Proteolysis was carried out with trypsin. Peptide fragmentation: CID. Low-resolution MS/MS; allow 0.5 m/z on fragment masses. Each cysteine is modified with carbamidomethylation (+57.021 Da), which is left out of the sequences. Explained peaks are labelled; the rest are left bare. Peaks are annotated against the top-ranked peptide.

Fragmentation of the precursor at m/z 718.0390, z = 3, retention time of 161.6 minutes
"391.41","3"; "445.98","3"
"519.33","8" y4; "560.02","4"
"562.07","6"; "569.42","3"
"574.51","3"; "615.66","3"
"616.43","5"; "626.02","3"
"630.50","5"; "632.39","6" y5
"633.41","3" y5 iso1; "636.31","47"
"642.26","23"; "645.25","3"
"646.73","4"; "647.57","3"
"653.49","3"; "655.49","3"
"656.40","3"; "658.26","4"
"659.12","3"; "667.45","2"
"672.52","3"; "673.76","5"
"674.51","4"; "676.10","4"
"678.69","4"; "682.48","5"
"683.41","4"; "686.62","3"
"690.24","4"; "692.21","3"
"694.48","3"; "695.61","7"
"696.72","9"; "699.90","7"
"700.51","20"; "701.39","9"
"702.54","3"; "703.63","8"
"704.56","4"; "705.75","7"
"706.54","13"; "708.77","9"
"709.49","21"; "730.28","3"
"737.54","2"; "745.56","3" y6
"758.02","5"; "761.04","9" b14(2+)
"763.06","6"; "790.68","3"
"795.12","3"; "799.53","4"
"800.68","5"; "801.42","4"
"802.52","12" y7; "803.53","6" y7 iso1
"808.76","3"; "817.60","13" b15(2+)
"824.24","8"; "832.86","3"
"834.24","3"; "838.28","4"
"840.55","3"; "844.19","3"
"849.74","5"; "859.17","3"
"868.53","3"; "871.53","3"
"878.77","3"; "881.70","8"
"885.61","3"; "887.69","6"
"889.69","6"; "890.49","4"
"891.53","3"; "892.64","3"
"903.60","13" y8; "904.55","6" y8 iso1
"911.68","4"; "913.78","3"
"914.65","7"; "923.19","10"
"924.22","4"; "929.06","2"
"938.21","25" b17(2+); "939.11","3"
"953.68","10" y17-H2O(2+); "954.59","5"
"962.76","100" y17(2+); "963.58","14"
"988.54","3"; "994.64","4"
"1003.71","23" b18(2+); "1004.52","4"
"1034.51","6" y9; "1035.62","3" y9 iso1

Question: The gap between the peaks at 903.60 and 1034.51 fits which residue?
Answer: A residue mass of 131.04, that of methionine (M), matches the observed gap of 130.91.

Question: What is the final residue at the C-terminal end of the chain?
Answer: K, lysine.

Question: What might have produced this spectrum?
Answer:
#1 DLPETTAYNLMTGLLQLMK: 0.99

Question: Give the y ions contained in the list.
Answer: y4, y5, y6, y7, y8, y9 and y17.

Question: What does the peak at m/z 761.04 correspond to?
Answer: m/z 761.04 is identified as b14(2+), representing the first 14 residues (DLPETTAYNLMTGL), charge 2+.

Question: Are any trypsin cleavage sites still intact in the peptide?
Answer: Zero.